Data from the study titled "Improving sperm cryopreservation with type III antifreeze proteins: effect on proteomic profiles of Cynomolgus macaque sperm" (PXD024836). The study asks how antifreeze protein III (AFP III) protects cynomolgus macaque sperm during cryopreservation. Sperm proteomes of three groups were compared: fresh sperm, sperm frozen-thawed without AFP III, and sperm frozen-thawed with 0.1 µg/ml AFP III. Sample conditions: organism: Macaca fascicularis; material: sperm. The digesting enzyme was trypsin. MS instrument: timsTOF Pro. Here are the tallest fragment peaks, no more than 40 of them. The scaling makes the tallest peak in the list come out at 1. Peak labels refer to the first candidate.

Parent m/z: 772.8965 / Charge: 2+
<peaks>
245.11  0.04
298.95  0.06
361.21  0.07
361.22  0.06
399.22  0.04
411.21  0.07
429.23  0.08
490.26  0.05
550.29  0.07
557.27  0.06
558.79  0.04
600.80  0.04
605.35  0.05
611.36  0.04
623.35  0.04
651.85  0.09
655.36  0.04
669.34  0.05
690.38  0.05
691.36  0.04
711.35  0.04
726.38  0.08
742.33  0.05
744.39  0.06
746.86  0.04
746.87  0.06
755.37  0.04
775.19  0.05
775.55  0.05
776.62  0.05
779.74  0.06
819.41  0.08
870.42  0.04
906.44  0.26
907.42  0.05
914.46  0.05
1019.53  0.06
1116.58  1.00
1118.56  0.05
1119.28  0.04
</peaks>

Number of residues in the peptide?
The peptide has 14 residues.

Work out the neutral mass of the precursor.
Neutral mass = 2 × (m/z − 1.00728) = 1543.778 Da.

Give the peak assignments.
361.22 is y3 | 490.26 is y4 | 690.38 is y6 | 819.41 is y7 | 906.44 is y8 | 1019.53 is y9 | 1116.58 is y10 | 558.79 is y10^2 | 744.39 is y13^2 | 429.23 is b4 | 726.38 is b7 | 550.29 is y10-NH3^2 | 411.21 is b4-H2O

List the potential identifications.
GWGKPISESLESVR (very strong)

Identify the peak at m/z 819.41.
The m/z 819.41 peak is y7, meaning the last 7 residues (ESLESVR), charge 1+.

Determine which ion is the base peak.
You are looking at y10 at m/z 1116.58, which corresponds to the last 10 residues (PISESLESVR), charge 1+.

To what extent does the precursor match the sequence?
Theoretical m/z = 772.9070, thus error = -13.6 ppm.